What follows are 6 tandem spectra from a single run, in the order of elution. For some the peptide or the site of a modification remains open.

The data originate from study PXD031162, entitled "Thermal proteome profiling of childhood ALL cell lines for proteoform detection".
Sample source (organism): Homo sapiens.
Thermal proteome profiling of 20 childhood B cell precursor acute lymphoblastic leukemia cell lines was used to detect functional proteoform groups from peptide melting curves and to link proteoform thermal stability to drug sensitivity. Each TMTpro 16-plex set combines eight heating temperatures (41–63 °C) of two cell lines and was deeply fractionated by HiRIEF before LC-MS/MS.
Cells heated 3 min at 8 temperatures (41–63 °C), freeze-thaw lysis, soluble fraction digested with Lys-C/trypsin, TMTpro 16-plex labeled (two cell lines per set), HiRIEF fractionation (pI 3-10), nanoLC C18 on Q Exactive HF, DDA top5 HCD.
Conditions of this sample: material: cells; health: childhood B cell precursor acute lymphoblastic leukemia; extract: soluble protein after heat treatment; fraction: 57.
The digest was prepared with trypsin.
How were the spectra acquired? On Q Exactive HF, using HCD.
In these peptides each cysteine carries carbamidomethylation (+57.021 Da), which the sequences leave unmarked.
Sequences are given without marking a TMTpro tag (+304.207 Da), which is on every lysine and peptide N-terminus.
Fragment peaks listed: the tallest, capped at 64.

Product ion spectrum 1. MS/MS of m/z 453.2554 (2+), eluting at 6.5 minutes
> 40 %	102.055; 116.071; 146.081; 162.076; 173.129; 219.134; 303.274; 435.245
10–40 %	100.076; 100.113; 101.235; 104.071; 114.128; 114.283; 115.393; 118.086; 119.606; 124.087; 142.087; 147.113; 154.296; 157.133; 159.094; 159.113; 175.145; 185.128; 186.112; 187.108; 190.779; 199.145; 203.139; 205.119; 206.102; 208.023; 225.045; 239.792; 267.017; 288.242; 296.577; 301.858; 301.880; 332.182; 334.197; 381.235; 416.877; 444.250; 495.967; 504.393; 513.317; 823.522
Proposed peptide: unassigned

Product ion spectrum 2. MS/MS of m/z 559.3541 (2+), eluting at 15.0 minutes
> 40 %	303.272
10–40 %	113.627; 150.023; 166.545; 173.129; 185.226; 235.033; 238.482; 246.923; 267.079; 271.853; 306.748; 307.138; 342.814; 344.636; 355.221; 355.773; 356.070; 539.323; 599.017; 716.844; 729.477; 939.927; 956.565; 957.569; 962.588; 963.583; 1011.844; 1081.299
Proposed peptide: unassigned

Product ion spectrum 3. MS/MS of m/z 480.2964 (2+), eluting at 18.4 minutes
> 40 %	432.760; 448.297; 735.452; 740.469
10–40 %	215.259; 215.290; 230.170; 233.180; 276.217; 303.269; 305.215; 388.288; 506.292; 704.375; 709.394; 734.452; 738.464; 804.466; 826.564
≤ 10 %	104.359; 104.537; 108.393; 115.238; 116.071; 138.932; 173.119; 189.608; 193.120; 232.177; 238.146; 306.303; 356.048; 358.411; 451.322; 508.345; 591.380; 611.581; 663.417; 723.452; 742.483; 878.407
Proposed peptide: none found

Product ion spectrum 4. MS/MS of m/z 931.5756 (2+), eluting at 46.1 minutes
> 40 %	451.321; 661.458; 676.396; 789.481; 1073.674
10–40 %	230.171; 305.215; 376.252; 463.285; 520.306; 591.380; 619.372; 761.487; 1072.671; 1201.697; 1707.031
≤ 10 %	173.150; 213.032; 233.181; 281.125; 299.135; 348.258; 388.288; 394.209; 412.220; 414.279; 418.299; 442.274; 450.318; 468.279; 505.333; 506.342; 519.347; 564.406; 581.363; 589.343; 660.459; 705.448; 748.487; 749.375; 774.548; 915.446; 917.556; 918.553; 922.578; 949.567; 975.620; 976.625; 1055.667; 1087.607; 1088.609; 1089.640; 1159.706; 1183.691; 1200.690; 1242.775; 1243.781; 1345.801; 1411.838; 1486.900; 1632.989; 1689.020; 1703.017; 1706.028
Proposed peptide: no reliable match

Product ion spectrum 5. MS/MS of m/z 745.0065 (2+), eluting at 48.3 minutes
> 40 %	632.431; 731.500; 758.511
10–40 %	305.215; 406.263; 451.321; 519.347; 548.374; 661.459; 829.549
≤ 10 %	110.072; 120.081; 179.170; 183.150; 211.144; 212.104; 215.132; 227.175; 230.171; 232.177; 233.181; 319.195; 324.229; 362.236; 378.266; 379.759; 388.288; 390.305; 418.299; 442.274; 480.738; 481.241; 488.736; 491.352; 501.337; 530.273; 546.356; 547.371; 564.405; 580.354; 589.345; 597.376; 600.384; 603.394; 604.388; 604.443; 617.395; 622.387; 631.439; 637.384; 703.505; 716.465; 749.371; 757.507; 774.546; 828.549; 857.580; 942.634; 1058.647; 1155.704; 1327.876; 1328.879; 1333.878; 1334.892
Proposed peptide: TIIVPPLK, probability 95%
Cleavages seen: 7 of 7
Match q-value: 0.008
Order not fixed by the main ion series: none
Peak identities:
451.321: y1+
564.405: y2+
661.459: y3+
758.511: y4+
379.759: y4++
857.580: y5+
406.263: b1+
519.347: b2+
632.431: b3+
731.500: b4+
828.549: b5+
501.337: b2-H2O+
378.266: a1+
491.352: a2+
703.505: a4+
183.150: PL-CO internal
211.144: PL internal
227.175: II internal
305.215: cleaved tag

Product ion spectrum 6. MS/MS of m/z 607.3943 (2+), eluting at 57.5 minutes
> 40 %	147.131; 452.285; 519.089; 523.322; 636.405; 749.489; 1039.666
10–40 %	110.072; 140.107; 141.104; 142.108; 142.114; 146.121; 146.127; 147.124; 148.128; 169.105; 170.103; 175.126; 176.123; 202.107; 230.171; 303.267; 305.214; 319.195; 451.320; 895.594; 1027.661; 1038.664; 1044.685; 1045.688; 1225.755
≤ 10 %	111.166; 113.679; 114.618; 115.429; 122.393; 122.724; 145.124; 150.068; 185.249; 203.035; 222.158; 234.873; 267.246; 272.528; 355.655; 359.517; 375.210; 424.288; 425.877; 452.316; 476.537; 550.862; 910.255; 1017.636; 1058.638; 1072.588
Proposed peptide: no confident match